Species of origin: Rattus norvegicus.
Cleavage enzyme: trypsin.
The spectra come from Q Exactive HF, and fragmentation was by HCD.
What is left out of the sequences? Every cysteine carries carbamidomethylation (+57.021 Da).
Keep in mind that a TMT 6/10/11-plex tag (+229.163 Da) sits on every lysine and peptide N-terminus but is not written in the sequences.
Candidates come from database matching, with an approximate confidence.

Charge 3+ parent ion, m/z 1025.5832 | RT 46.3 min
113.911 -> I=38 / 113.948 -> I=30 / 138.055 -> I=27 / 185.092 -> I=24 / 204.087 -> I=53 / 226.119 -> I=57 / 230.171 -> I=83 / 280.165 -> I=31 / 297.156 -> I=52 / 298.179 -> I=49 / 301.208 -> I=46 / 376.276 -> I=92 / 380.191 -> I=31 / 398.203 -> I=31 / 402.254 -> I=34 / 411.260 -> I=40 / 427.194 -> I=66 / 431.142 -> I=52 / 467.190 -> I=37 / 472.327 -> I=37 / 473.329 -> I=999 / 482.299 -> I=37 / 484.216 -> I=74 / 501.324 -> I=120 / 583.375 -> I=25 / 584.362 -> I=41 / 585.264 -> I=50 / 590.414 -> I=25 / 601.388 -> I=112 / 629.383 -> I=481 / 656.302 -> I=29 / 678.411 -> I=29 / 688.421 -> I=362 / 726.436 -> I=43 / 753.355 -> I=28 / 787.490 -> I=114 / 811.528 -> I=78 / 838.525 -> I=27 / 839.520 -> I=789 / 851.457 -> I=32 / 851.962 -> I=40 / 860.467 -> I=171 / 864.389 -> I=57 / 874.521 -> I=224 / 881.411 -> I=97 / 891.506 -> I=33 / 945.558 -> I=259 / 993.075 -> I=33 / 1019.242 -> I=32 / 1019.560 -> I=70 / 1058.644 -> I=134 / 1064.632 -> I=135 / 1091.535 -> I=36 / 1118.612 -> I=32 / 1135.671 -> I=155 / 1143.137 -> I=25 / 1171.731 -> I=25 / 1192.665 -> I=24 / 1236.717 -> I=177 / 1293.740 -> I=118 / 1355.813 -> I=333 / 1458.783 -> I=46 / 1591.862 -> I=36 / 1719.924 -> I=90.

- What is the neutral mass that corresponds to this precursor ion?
  3073.728 Da [(m/z − 1.00728) × 3].

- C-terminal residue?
  The residue is lysine (K).

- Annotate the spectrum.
  y1 +K (376.276) | y2 +P (473.329) | y3 +Q (601.388) | y4 +S (688.421) | y5 +V (787.490) | y6 +S (874.521) | y7 +A (945.558) | y8 +L (1058.644) | y9 +L (1171.731) | y11 +PS (1355.813) | y11^2+ (678.411) | y15^2+ (891.506) | y20^2+ (1118.612) | b1 +A (301.208) | b2 +T (402.254) | b3 +V (501.324) | b4 +Q (629.383) | b5 +P (726.436) | b6 +L (839.520) | b8 +PQ (1064.632) | b9 +A (1135.671) | b10 +T (1236.717) | b11 +G (1293.740) | b14 +PSN (1591.862) | b15 +Q (1719.924) | y3-18 (583.375) | y3-17 (584.362) | a6 (811.528) | PS internal (185.092) | QP internal (226.119) | PSL-18 internal (280.165) | PQA internal (297.156) | PSL internal (298.179) | PQAT internal (398.203) | PSLL internal (411.260) | PSNQ internal (427.194) | PSLLA internal (482.299) | intact tag (230.171)

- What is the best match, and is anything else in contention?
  {"ATVQPLPQATGPSNQPSLLASVSQPK": "99%"}

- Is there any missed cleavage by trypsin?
  Zero missed sites.

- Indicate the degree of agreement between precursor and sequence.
  Computed m/z 1025.5799, giving +3.3 ppm error.

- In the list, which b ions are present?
  b1, b2, b3, b4, b5, b6, b8, b9, b10, b11, b14 and b15.